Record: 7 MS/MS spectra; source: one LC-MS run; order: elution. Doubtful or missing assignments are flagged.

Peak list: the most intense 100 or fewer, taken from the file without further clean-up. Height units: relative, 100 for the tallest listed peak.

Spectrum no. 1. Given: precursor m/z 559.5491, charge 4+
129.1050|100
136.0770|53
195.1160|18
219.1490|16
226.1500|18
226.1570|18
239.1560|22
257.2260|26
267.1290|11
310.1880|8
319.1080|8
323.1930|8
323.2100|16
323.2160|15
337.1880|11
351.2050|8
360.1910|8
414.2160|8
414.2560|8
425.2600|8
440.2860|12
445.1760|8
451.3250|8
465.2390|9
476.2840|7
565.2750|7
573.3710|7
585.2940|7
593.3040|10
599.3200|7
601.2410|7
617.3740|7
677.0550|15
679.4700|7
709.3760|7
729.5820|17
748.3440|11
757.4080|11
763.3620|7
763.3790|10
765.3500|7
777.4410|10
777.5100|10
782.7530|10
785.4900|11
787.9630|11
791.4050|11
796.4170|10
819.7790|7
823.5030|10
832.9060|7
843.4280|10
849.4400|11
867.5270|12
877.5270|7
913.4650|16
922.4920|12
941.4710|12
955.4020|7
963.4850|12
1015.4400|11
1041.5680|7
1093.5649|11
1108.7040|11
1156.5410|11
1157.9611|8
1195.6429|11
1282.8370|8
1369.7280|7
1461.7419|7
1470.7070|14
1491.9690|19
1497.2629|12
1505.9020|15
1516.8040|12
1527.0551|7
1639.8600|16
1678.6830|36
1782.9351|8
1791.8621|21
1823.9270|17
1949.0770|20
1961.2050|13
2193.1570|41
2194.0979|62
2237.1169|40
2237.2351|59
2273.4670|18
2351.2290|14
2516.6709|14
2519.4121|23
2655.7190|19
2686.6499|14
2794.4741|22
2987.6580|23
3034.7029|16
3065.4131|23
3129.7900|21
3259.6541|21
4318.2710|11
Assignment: no peptide assigned

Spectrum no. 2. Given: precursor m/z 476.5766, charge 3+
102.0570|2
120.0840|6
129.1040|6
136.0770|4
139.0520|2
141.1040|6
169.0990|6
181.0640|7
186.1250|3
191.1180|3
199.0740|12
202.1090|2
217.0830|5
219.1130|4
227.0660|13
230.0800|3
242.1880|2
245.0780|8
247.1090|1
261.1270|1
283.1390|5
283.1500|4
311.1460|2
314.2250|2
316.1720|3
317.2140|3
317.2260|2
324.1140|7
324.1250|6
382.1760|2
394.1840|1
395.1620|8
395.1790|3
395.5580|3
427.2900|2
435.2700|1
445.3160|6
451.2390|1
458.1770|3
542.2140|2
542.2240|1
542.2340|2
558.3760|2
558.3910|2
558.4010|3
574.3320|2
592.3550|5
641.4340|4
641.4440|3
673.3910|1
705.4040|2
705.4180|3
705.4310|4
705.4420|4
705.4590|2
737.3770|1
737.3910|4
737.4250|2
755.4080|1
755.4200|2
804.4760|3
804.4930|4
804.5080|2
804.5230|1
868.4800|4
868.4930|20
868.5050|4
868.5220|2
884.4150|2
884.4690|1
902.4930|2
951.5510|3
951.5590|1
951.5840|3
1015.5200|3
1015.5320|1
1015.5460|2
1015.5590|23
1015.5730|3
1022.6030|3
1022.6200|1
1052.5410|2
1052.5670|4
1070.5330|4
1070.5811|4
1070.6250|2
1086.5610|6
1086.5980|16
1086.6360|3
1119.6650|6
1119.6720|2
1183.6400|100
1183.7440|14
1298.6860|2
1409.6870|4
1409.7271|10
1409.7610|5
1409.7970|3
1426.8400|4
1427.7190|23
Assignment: EDPAFYM[+15.9949]LKGKL
Confidence: high
Precursor error: -6.1 ppm; Backbone bonds with an ion: 9 of 11
Matched peaks: 136.0770 [immonium Y], 186.1250 [internal-KG], 191.1180 [internal-AF-CO], 217.0830 [a2], 219.1130 [internal-AF], 227.0660 [b2-H2O], 242.1880 [y2-H2O], 245.0780 [b2], 261.1270 [internal-M[+15.9949]L], 317.2140 [y3], 324.1140 [b3-H2O], 382.1760 [internal-AFY], 395.1620 [b4-H2O], 445.3160 [y4], 542.2240 [b5-H2O], 558.4010 [y5], 641.4340 [y6-CH4SO], 705.4310 [y6], 804.4930 [y7-CH4SO], 868.4930 [y7], 951.5590 [y8-CH4SO], 1015.5590 [y8], 1022.6030 [y9-CH4SO], 1086.5980 [y9], 1183.6400 [y10], 1298.6860 [y11], 1427.7190 [parent]

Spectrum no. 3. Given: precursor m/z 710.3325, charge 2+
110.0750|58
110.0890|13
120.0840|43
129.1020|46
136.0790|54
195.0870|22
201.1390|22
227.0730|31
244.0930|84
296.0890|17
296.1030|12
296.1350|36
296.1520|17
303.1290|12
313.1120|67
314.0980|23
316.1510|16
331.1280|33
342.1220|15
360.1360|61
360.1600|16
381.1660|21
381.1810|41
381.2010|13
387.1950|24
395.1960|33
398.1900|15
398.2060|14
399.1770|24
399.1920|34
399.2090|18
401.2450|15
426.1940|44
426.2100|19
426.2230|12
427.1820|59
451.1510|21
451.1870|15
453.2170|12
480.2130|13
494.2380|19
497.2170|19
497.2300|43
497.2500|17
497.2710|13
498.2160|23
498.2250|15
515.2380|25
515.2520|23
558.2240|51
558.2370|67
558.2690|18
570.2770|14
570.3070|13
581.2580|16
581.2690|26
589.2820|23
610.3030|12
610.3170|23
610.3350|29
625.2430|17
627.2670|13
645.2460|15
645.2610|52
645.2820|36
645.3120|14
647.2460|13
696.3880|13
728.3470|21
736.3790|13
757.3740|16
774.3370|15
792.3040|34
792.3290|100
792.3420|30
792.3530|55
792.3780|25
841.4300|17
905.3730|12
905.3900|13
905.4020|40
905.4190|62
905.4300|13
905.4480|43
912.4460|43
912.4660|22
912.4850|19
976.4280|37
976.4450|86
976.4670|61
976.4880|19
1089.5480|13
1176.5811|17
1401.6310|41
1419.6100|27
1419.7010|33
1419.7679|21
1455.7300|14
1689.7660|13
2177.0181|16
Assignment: QDSIAIFSPTHGM[+15.9949]
Confidence: high
Precursor error: +0.3 ppm; Backbone bonds with an ion: 8 of 12
Matched peaks: 120.0840 [immonium F], 244.0930 [b2], 296.1350 [y3-CH4SO], 303.1290 [a3], 313.1120 [b3-H2O], 314.0980 [b3-NH3], 316.1510 [internal-DSI], 331.1280 [b3], 360.1360 [y3], 426.1940 [b4-H2O], 427.1820 [b4-NH3], 453.2170 [y8 2+], 494.2380 [y5-CH4SO], 497.2300 [b5-H2O], 498.2160 [b5-NH3], 515.2520 [b5], 558.2370 [y5], 581.2690 [y6-CH4SO], 610.3170 [b6-H2O], 627.2670 [y6-H2O], 645.2610 [y6], 757.3740 [b7-H2O], 774.3370 [y7-H2O], 792.3290 [y7], 841.4300 [y8-CH4SO], 905.4190 [y8], 912.4660 [y9-CH4SO], 976.4450 [y9], 1089.5480 [y10], 1176.5811 [y11]

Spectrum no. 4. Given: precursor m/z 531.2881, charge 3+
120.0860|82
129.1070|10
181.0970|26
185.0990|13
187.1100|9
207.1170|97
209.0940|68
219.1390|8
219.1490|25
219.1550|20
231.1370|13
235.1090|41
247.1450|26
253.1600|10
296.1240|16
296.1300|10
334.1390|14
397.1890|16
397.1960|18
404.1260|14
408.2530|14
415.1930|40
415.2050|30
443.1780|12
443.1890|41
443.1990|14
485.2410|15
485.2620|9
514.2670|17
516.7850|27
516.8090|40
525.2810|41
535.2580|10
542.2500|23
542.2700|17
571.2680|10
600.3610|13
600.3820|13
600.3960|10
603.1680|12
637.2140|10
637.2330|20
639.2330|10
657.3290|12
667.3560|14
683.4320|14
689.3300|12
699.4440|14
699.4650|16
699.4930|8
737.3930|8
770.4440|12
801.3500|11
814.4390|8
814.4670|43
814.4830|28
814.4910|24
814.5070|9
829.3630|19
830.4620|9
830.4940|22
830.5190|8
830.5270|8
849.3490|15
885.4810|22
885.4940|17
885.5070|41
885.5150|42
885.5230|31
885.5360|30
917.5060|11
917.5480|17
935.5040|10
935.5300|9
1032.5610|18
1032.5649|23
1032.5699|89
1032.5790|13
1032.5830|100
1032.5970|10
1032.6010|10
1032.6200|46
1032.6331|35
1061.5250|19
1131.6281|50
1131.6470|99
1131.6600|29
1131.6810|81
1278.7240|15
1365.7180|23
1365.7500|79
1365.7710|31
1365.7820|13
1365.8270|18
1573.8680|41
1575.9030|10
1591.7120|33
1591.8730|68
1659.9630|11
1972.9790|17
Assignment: EPSFVFADVIRKSP
Confidence: high
Precursor error: +1.2 ppm; Backbone bonds with an ion: 8 of 13
Matched peaks: 209.0940 [b2-H2O], 296.1240 [b3-H2O], 334.1390 [internal-FAD], 443.1890 [b4-H2O], 525.2810 [parent-H2O 3+], 600.3820 [y5], 689.3300 [b6-H2O], 699.4440 [y6], 814.4830 [y7], 885.5150 [y8], 1032.5830 [y9], 1131.6470 [y10], 1278.7240 [y11], 1365.7500 [y12]

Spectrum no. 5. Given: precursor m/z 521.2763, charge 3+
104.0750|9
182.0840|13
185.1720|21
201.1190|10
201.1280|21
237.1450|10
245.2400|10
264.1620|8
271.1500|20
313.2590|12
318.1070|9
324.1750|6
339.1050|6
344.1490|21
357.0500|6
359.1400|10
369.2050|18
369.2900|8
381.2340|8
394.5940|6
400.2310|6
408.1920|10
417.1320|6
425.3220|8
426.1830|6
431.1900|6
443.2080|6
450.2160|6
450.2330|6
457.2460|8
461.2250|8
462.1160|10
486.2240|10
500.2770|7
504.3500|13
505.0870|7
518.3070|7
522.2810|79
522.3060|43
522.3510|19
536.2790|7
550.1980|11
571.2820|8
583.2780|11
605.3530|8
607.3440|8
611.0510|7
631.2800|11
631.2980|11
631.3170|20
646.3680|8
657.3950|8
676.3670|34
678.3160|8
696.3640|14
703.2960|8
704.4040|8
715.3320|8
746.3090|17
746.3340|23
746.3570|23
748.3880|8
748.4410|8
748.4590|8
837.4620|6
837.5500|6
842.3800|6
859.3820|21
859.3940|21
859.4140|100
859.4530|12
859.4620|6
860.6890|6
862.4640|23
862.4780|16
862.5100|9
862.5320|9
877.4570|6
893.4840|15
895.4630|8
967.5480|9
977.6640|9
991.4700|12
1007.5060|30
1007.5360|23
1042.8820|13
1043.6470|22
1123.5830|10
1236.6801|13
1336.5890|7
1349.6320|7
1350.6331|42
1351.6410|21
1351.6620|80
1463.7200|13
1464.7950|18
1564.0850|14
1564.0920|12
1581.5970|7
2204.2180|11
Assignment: unassigned

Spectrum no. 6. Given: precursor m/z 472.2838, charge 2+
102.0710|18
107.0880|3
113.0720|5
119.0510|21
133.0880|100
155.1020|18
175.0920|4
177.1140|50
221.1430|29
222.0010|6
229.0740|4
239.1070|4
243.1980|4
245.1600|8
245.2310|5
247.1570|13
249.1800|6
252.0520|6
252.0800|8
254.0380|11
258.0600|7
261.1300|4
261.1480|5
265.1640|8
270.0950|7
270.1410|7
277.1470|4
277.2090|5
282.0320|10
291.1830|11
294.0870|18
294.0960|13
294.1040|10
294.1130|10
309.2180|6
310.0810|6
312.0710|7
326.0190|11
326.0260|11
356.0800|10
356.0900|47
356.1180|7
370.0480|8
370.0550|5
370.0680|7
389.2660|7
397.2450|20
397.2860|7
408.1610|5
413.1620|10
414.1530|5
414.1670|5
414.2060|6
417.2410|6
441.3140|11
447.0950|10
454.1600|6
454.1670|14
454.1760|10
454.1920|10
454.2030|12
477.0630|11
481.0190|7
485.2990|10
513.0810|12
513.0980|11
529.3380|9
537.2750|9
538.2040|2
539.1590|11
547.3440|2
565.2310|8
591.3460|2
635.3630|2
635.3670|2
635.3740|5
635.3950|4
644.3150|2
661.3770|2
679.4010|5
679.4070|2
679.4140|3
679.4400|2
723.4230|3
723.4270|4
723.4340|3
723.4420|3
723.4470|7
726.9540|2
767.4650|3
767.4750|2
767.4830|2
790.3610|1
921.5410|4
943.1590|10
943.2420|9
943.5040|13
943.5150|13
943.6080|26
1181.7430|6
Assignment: unidentified

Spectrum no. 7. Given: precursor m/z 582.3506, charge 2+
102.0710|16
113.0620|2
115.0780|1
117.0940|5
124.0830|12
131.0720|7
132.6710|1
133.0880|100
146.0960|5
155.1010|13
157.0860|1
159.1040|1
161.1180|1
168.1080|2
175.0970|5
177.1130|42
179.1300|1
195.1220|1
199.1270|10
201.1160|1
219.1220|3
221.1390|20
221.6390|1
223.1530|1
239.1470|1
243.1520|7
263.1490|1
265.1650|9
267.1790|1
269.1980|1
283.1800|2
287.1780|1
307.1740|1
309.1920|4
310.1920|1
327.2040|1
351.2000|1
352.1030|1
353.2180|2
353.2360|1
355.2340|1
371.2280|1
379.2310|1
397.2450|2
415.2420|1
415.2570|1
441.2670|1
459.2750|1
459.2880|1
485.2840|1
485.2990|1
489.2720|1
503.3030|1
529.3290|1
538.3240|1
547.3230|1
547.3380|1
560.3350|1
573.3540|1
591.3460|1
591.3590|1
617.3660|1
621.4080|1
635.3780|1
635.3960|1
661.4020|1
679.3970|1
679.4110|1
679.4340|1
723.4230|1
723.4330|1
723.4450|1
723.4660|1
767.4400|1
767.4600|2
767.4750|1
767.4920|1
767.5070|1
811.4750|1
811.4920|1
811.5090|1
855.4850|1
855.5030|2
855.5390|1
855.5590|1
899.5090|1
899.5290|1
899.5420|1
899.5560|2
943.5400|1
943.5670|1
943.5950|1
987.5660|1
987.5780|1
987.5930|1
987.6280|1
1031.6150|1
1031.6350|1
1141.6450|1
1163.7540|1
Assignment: no peptide assigned

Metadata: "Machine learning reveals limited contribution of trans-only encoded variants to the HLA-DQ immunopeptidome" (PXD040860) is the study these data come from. The biological source of the sample is Homo sapiens. Experimental condition: run type: fraction series; strain: IHW09072; material: HLA-homozygous B lymphoblastoid cells; medium: RPMI with 15% fetal bovine serum and sodium pyruvate; extract: HLA-DQ-bound peptides (SPVL3 antibody affinity eluate); fraction: RP-HPLC fraction 23. Data were acquired on peptides that had not been treated with a protease. The spectra were recorded on TripleTOF 5600.